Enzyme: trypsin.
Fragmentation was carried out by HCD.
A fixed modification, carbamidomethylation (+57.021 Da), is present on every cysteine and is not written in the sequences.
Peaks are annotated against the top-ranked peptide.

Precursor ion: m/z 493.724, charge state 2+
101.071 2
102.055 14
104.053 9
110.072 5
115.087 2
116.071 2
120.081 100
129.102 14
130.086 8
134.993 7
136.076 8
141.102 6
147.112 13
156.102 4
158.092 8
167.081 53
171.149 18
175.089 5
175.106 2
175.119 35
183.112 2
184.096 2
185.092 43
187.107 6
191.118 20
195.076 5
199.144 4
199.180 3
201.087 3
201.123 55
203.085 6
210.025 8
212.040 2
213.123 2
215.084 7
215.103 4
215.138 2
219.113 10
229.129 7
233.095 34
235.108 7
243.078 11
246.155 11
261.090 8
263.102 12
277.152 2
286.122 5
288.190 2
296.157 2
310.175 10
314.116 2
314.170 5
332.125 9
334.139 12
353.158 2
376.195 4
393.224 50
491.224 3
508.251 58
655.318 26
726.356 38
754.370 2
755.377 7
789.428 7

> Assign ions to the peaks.
mz,ion
175.119,y1
246.155,y2
393.224,y3
508.251,y4
655.318,y5
726.356,y6
261.090,b2
332.125,b3
158.092,y1-NH3
229.129,y2-NH3
376.195,y3-NH3
491.224,y4-NH3
243.078,b2-H2O
314.116,b3-H2O
102.055,a1
233.095,a2
175.089,int(MA-CO)
191.118,int(AF-CO)
203.085,int(MA)
219.113,int(AF)
235.108,int(FD-CO)
263.102,int(FD)
334.139,int(AFD)
104.053,imm(M)
120.081,imm(F)

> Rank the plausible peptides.
1) Q(+0.98)MAFDFAR (0.99)

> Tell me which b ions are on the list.
b2 and b3.